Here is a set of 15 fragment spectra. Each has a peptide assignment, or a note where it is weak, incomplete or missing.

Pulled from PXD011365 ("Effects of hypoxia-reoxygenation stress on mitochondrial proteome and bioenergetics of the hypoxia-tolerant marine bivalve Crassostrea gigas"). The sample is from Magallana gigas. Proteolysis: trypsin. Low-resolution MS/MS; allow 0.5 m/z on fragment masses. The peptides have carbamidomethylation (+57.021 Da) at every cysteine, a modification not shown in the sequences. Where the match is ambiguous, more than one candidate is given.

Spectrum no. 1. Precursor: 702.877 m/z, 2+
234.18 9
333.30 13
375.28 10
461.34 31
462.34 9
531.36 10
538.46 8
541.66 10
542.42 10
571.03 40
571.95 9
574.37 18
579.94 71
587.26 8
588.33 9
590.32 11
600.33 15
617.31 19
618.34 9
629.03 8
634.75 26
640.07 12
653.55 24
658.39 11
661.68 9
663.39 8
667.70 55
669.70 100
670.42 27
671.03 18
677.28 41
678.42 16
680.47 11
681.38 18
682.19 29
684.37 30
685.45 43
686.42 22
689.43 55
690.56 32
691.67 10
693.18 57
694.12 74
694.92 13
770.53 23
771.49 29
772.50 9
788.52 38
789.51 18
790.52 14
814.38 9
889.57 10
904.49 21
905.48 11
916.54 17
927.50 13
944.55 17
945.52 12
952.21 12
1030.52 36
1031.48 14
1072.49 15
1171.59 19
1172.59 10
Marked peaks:
ion	m/z
y2 +SK	234.18
y3 +V	333.30
y4 +Q	461.34
y5 +I	574.37
y6 +D	689.43
y7 +V	788.52
y8 +Q	916.54
y9 +N	1030.52
y10^2 +Q	579.94
y11^2 +F	653.55
b3 +VFQ	375.28
b5 +NQ	617.31
b8 +VDI	944.55
b9 +Q	1072.49
b10 +V	1171.59
b5-NH3	600.33
b7-NH3	814.38
b8-NH3	927.50
parent-H2O^2	694.12
y4 isotope	462.34
b5 isotope	618.34
y6 isotope	690.56
y7 isotope	789.51
b8 isotope	945.52
y9 isotope	1031.48
b10 isotope	1172.59
Candidates, best first:
1) VFQNQVDIQVSK, 0.99
Chemical formula: C62H101N17O20
Theoretical neutral mass: 1403.7409 Da
Measured neutral mass: 1403.739 Da

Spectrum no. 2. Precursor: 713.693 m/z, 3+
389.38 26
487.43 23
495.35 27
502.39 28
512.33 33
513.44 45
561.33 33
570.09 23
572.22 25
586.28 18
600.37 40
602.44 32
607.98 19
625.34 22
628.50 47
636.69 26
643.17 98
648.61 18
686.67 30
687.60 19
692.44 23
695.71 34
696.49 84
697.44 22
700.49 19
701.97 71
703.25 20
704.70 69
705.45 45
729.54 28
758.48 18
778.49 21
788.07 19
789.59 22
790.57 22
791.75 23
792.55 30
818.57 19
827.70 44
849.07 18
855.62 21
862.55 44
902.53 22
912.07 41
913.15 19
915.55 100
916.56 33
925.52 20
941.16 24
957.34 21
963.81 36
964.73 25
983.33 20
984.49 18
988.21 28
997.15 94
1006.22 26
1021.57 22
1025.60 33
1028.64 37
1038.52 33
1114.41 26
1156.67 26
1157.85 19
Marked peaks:
ion	m/z
y5	487.43
y6 +D	602.44
y8 +M[Oxidation]L	862.55
y9 +Y	1025.60
y10^2 +L	570.09
y15^2	827.70
y19^2	1006.22
b10	902.53
b12 +VL	1114.41
b17^2	855.62
b18^2 +L	912.07
b20^2 +GI	997.15
b20-H2O^2	988.21
Candidates, best first:
1) GASGNVATEDVLYM[Oxidation]LDGLGIK, 0.90
Chemical formula: C92H151N23O33S
Theoretical neutral mass: 2138.0565 Da
Measured neutral mass: 2138.057 Da

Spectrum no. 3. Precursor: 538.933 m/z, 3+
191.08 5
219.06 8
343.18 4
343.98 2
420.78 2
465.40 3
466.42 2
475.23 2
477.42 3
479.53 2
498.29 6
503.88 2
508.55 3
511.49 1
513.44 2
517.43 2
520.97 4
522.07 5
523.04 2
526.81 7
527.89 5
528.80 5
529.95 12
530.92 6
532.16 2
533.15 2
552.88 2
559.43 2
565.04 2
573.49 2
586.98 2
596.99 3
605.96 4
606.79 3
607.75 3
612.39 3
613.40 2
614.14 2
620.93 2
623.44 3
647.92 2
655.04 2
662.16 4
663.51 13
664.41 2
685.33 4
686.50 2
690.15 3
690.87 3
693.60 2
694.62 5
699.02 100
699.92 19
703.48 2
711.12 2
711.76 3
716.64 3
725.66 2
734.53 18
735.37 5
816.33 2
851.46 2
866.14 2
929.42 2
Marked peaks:
ion	m/z
y4	498.29
y8^2	477.42
y10^2 +QE	605.96
y11^2 +D	663.51
y12^2 +A	699.02
y13^2 +A	734.53
b2 +FA	219.06
b6	662.16
a2	191.08
Candidates, best first:
1) FAADQELDNISVHR, 0.99
Chemical formula: C69H107N21O24
Theoretical neutral mass: 1613.7798 Da
Measured neutral mass: 1613.777 Da

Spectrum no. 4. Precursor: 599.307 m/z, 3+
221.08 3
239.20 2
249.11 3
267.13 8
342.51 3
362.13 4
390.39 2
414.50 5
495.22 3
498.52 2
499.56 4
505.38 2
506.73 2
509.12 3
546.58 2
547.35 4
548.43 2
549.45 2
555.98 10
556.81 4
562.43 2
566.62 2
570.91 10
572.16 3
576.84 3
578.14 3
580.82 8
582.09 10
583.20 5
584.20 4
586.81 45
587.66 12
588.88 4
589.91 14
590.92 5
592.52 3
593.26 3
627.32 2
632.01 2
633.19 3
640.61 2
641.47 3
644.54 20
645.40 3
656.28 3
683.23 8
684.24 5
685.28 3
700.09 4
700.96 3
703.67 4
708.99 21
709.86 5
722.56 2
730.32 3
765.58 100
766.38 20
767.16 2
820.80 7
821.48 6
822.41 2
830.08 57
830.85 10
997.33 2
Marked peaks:
ion	m/z
y5	627.32
y7^2 +TV	414.50
y10^2 +PSE	570.91
y11^2 +F	644.54
y12^2 +E	708.99
y13^2 +I	765.58
y14^2 +E	830.08
b2 +HE	267.13
b5 +IEF	656.28
b2-H2O	249.11
a2	239.20
Candidates, best first:
1) HEIEFPSETVAQRPR, 0.99
Chemical formula: C78H122N24O25
Theoretical neutral mass: 1794.9013 Da
Measured neutral mass: 1794.899 Da

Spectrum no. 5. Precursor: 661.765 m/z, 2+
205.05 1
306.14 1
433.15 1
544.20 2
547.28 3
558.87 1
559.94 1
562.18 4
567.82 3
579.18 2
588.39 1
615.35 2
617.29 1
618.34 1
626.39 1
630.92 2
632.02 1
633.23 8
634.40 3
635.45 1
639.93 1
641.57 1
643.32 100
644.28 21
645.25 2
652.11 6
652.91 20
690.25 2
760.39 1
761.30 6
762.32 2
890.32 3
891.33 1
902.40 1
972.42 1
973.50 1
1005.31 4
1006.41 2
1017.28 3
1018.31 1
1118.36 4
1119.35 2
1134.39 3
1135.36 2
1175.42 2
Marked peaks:
ion	m/z
y2 +GE	205.05
y6	633.23
y7 +K	761.30
y8 +E	890.32
y9 +D	1005.31
y10 +E	1134.39
y10^2	567.82
b5	562.18
b6 +K	690.25
b9 +PDD	1017.28
b10 +T	1118.36
b11 +G	1175.42
b5-H2O	544.20
parent-H2O^2	652.91
y6 isotope	634.40
y7 isotope	762.32
y8 isotope	891.33
y9 isotope	1006.41
b9 isotope	1018.31
b10 isotope	1119.35
y10 isotope	1135.36
Candidates, best first:
1) STEDEKPDDTGE, 0.99
Chemical formula: C51H79N13O28
Theoretical neutral mass: 1321.5157 Da
Measured neutral mass: 1321.515 Da

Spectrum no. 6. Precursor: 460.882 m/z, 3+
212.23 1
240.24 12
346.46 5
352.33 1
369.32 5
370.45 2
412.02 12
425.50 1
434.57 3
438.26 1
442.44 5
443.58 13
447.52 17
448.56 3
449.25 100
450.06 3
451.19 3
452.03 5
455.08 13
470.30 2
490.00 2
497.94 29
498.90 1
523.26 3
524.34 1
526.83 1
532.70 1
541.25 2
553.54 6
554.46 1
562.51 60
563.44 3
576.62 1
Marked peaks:
ion	m/z
y6^2	346.46
y8^2 +AM	447.52
y9^2 +T	497.94
y10^2 +E	562.51
b2-H2O	240.24
b4-H2O	470.30
y7^2 or y11-H2O^3	412.02
parent-H2O^3	455.08
Candidates, best first:
1) EQETAMTAEKDK, 0.90
Chemical formula: C55H93N15O24S
Theoretical neutral mass: 1379.6239 Da
Measured neutral mass: 1379.624 Da

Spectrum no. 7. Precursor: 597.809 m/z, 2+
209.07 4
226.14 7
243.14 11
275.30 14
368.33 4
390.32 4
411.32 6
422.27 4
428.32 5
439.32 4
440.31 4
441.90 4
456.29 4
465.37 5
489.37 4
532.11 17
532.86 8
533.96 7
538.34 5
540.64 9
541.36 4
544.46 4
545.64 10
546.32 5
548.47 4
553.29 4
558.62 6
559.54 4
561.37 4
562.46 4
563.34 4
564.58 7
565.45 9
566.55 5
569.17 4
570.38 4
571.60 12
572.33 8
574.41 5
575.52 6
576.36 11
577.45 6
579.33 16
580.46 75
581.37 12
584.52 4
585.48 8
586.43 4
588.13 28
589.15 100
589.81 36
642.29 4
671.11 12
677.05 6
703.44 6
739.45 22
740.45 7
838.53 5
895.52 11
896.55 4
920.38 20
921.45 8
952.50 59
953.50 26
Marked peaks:
ion	m/z
y2 +KK	275.30
y3 +D	390.32
y4 +V	489.37
y5 +S	576.36
y6 +Y	739.45
y7 +V	838.53
y8 +G	895.52
y9 +G	952.50
b2 +NQ	243.14
b5 +GGV	456.29
b9	920.38
b2-NH3	226.14
parent-H2O^2	589.15
y5 isotope	577.45
y6 isotope	740.45
y8 isotope	896.55
b9 isotope	921.45
y9 isotope	953.50
Candidates, best first:
1) NQGGVYSVDKK, 0.99
Chemical formula: C51H83N15O18
Theoretical neutral mass: 1193.6041 Da
Measured neutral mass: 1193.603 Da

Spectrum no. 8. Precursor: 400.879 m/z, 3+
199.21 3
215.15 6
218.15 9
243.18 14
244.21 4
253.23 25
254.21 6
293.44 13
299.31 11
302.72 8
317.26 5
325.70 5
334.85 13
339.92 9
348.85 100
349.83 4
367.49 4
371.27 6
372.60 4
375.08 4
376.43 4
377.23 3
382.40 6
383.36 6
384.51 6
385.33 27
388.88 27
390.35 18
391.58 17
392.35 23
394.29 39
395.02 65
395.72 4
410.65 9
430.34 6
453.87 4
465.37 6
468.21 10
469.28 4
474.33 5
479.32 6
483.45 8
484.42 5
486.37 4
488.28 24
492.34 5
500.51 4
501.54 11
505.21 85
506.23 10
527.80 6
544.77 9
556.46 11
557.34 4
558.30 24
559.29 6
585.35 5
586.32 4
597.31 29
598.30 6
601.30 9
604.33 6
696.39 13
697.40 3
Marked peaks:
ion	m/z
y2 +AK	218.15
y5 +TGE	505.21
y5^2	253.23
y6 +V	604.33
b4	468.21
b5 +E	597.31
b5^2	299.31
b6 +V	696.39
b6^2	348.85
b6-H2O^2	339.92
b7-H2O^2	390.35
parent-H2O^3	395.02
b4 isotope	469.28
y5 isotope	506.23
b5 isotope	598.30
b6 isotope	697.40
Candidates, best first:
1) RPVDEVTGEAK, 0.98
Chemical formula: C50H85N15O19
Theoretical neutral mass: 1199.6146 Da
Measured neutral mass: 1199.615 Da

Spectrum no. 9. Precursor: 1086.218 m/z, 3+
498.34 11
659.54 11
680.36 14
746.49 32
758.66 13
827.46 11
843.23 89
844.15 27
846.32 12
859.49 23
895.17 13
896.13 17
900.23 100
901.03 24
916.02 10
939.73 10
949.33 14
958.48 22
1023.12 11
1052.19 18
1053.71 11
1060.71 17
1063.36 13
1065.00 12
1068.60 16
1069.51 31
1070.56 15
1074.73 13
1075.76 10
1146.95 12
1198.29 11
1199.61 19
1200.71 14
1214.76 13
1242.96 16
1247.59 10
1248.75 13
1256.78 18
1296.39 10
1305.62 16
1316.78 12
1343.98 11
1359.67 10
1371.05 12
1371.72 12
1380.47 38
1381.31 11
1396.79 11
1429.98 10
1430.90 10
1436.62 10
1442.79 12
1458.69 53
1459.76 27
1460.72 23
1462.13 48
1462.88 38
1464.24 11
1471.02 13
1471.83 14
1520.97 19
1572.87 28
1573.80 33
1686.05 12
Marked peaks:
ion	m/z
y7	659.54
y8 +S	746.49
y9 +L	859.49
y10 +V	958.48
y12 +QQ	1214.76
y14 +SQ	1429.98
y17^2 +PAS	843.23
y18^2 +N	900.23
y21^2 +NLV	1063.36
y24^2 +ACQ	1242.96
y26^2 +QM[Oxidation]	1380.47
y27^2 +I	1436.62
b5	498.34
b12	1359.67
b13 +V	1458.69
b14 +N	1572.87
b22^2	1199.61
b28^2	1471.02
y11-H2O	1068.60
y23-H2O^2	1198.29
b28-H2O^2	1462.13
y14 isotope	1430.90
b13 isotope	1459.76
b14 isotope	1573.80
Candidates, best first:
1) ANQAIQM[Oxidation]ACQNLVNPASSQQQVLSAATVVAK, 0.99
Chemical formula: C135H230N42O47S2
Theoretical neutral mass: 3255.6340 Da
Measured neutral mass: 3255.632 Da

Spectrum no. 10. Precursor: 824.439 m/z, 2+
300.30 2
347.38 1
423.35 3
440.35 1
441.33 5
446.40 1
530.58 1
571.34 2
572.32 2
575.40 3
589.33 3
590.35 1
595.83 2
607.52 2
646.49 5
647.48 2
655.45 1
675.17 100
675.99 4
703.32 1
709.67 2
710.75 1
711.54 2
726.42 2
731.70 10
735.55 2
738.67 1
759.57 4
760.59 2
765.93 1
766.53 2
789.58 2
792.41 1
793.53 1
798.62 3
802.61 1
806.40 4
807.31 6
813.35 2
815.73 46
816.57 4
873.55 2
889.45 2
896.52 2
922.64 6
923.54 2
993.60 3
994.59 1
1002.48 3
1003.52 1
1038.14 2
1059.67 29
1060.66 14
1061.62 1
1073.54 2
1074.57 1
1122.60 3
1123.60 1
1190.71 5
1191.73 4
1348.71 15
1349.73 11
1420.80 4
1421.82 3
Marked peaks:
ion	m/z
y5	607.52
y6 +Q	735.55
y9 +PNL	1059.67
y10 +M	1190.71
y12 +TE	1420.80
b4-NH3	441.33
b5-H2O	571.34
parent-H2O^2	815.73
y9 isotope	1060.66
y10 isotope	1191.73
y12 isotope	1421.82
Candidates, best first:
1) QVTEMPNLQFISLK, 0.99
Chemical formula: C74H122N18O22S
Theoretical neutral mass: 1646.8702 Da
Measured neutral mass: 1646.863 Da

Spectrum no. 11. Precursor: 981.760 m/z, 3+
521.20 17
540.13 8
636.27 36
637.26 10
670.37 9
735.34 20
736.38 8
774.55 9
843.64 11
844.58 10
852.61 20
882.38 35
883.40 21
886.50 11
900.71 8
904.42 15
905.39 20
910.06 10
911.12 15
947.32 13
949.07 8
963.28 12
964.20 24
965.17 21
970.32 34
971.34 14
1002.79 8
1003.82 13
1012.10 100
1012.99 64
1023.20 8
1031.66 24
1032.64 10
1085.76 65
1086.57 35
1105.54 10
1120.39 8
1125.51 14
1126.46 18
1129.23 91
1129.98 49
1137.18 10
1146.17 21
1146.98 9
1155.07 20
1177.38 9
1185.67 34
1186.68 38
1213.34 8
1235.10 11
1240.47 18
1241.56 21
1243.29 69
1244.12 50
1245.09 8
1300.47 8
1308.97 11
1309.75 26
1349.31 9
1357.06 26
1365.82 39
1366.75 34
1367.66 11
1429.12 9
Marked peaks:
ion	m/z
y5	521.20
y6 +D	636.27
y7 +V	735.34
y8 +F	882.38
y10 +NE	1125.51
y11 +D	1240.47
y16^2	963.28
y17^2 +P	1012.10
y18^2 +F	1085.76
y19^2 +S	1129.23
y20^2 +L	1185.67
y21^2 +D	1243.29
y22^2 +M	1308.97
y23^2 +N	1365.82
y24^3 +N	949.07
b7	774.55
b14^2	852.61
b15^2 +D	910.06
b17^2 +NE	1031.66
y22-NH3^2	1300.47
b6-NH3	670.37
b8-NH3	904.42
b14-H2O^2	843.64
y6 isotope	637.26
y7 isotope	736.38
y8 isotope	883.40
Candidates, best first:
1) VNNMDLSFPHQCFIDNEFVDSSDGR, 0.99
Chemical formula: C125H183N35O44S2
Theoretical neutral mass: 2942.2600 Da
Measured neutral mass: 2942.258 Da

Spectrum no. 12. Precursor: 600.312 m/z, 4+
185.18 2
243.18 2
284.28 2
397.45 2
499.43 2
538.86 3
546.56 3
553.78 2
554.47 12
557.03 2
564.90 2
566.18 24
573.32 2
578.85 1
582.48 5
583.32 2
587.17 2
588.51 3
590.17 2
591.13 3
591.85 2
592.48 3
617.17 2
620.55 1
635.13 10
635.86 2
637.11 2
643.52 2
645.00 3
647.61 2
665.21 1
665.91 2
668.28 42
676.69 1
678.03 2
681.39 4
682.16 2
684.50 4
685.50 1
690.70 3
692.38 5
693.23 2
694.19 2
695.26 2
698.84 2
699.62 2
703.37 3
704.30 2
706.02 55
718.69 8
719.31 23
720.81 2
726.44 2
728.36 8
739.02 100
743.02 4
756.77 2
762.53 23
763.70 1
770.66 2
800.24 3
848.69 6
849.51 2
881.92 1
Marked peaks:
ion	m/z
y10^2	538.86
y11^2 +V	588.51
y12^2 +L	645.00
y13^2 +Y	726.44
y15^2 +PF	848.69
y15^3	566.18
b5	590.17
b6 +I	703.37
Candidates, best first:
1) DTLEMIPFYLVPHGEGLHTTK, 0.80
2) LAVLVEDFDRPFHPDEMVLR, 0.05
More than one sequence is compatible with the scan.
Measured neutral mass: 2397.219 Da

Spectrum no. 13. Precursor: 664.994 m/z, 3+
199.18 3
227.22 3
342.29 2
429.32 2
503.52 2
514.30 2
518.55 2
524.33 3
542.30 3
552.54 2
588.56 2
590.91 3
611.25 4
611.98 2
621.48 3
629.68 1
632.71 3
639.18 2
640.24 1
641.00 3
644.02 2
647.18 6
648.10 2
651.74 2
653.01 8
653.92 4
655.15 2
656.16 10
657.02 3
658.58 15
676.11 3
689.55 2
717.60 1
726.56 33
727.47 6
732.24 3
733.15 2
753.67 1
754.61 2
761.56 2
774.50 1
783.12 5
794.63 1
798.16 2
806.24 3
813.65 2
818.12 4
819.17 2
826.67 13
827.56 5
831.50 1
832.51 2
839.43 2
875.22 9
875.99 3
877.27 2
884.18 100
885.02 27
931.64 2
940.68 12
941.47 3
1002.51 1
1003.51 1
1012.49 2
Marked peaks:
ion	m/z
y11^2	611.25
y12^2 +E	676.11
y13^2 +T	726.56
y14^2 +I	783.12
y15^2 +S	826.67
y16^2 +D	884.18
y17^2 +L	940.68
b2 +IL	227.22
b4 +DS	429.32
b5 +I	542.30
b5-H2O	524.33
b13-H2O^2	658.58
a2	199.18
y16-H2O^2 or y16-NH3^2	875.22
Candidates, best first:
1) ILDSITETDGSNSDEIKR, 0.90
Chemical formula: C81H137N23O35
Theoretical neutral mass: 1991.9647 Da
Measured neutral mass: 1991.960 Da

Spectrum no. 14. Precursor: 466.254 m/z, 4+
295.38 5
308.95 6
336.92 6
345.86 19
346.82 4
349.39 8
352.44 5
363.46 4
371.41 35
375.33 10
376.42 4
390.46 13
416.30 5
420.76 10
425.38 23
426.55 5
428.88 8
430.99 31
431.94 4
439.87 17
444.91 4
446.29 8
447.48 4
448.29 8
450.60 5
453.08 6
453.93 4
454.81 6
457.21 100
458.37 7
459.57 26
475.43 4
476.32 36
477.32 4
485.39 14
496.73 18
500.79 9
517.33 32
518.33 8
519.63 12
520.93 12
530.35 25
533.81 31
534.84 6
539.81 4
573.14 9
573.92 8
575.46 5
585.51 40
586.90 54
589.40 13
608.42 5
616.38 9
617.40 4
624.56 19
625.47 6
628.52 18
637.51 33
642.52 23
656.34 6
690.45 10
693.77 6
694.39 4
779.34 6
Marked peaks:
ion	m/z
y3 +SIR	375.33
y4 +T	476.32
y5 +I	589.40
y6 +T	690.45
y6^2	345.86
y8^2 +GI	430.99
b12^2	530.35
b13^2 +I	586.90
b14^2 +T	637.51
b14^3	425.38
b16^3 +IT	496.73
b14-H2O^2	628.52
y4 isotope	477.32
Candidates, best first:
1) KKDSGIGGGSDGITITSIR, 0.90
Chemical formula: C77H136N24O29
Theoretical neutral mass: 1860.9905 Da
Measured neutral mass: 1860.987 Da

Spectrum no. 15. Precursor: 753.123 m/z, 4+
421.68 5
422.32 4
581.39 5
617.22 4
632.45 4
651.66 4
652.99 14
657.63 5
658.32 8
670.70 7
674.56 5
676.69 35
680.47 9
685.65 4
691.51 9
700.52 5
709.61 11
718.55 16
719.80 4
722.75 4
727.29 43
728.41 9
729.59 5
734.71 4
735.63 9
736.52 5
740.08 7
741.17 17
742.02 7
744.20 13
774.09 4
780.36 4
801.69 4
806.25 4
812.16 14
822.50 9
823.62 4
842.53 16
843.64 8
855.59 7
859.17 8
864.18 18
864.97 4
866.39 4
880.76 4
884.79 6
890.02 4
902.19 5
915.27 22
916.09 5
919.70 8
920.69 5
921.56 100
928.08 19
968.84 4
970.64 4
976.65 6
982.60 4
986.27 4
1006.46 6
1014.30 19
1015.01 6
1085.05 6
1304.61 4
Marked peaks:
ion	m/z
y5	632.45
y7 +PL	842.53
y14^2	801.69
y15^2 +D	859.17
y21^3	812.16
y23^3 +GV	864.18
y25^3 +GD	921.56
b16^2	855.59
b18^2 +QN	976.65
b19^3 +S	680.47
b23^3	822.50
y16^2 or y25-H2O^3	915.27
y7 isotope	843.64
Candidates, best first:
1) TFGDGVIHESHIDAMVQNSEPLSELKR, 0.99
Chemical formula: C129H205N37O44S
Theoretical neutral mass: 3008.4662 Da
Measured neutral mass: 3008.463 Da